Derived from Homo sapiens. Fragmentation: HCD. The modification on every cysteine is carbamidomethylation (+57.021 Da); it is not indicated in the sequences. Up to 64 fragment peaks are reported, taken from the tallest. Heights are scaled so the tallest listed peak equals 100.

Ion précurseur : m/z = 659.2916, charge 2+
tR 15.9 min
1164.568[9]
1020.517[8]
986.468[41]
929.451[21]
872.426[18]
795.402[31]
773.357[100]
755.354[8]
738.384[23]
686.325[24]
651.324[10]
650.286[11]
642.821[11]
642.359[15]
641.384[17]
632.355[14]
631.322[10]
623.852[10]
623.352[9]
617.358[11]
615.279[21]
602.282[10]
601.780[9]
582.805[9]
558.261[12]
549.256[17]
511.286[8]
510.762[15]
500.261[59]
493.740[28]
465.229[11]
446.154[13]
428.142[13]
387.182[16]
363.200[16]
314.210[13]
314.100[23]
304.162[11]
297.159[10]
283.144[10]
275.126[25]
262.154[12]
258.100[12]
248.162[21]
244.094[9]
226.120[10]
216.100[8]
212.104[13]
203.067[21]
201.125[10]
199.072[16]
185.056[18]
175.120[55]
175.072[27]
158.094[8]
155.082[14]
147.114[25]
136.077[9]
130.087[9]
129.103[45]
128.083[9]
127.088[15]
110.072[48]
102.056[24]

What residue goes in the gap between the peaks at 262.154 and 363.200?
Peak-to-peak difference 101.046; matches threonine (T), residue mass 101.048.

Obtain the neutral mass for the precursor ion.
It comes to 1316.569 Da, via (m/z − 1.00728) × 2.

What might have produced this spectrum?
1) DSEGGVSAN[Deamidated]HTSR | 0.99

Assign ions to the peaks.
102.056 = imm E; 110.072 = imm H; 158.094 = y1-NH3; 175.072 = a2; 175.120 = y1; 185.056 = b2-H2O; 203.067 = b2; 244.094 = internal EGG; 262.154 = y2; 314.100 = b3-H2O; 363.200 = y3; 387.182 = y7^2+; 428.142 = b5-H2O; 446.154 = b5; 465.229 = y9^2+; 493.740 = y10^2+; 500.261 = y4; 549.256 = y11-H2O^2+; 558.261 = y11^2+; 601.780 = y12^2+; 602.282 = y12^2+ iso1; 650.286 = prec-H2O^2+; 686.325 = y6; 755.354 = y7-H2O; 773.357 = y7; 872.426 = y8; 929.451 = y9; 986.468 = y10